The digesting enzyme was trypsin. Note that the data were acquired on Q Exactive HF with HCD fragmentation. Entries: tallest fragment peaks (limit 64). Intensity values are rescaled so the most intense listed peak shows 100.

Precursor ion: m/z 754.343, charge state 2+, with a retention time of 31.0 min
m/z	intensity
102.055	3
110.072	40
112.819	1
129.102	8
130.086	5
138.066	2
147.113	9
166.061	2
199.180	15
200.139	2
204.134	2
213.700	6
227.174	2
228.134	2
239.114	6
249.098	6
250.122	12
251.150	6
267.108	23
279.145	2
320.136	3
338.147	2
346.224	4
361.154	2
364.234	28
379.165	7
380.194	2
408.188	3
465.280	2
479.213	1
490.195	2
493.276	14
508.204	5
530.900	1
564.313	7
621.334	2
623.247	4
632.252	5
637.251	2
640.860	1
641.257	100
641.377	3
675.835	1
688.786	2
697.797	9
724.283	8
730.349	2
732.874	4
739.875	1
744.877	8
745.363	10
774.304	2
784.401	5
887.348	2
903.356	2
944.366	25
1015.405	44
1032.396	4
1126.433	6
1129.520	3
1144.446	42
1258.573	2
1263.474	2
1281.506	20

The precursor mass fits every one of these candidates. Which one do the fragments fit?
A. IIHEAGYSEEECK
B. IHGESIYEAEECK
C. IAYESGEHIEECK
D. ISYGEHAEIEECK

It is A, IIHEAGYSEEECK. A count of matched b and y ions gives 21 for A, 8 for B, 7 for C and 7 for D.

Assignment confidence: 99%
Peak labels:
- y1 +K, 147.113
- y2 +C, 250.122
- y3 +E, 379.165
- y4 +E, 508.204
- y5 +E, 637.251
- y6 +S, 724.283
- y7 +Y, 887.348
- y8 +G, 944.366
- y9 +A, 1015.405
- y10 +E, 1144.446
- y11 +H, 1281.506
- y11++, 641.257
- y12++ +I, 697.797
- b2 +II, 227.174
- b3 +H, 364.234
- b4 +E, 493.276
- b5 +A, 564.313
- b6 +G, 621.334
- b7 +Y, 784.401
- b10 +SEE, 1129.520
- b11 +E, 1258.573
- y1-H2O, 129.102
- y1-NH3, 130.086
- y3-H2O, 361.154
- y4-H2O, 490.195
- y10-H2O, 1126.433
- y11-H2O++, 632.252
- y12-H2O++, 688.786
- b3-H2O, 346.224
- a2, 199.180
- a4, 465.280
- int. HE-CO, 239.114
- int. HE-H2O, 249.098
- int. IH, 251.150
- int. HE, 267.108
- int. HEA-H2O, 320.136
- int. HEA, 338.147
- int. IHE, 380.194
- immonium E, 102.055
- immonium H, 110.072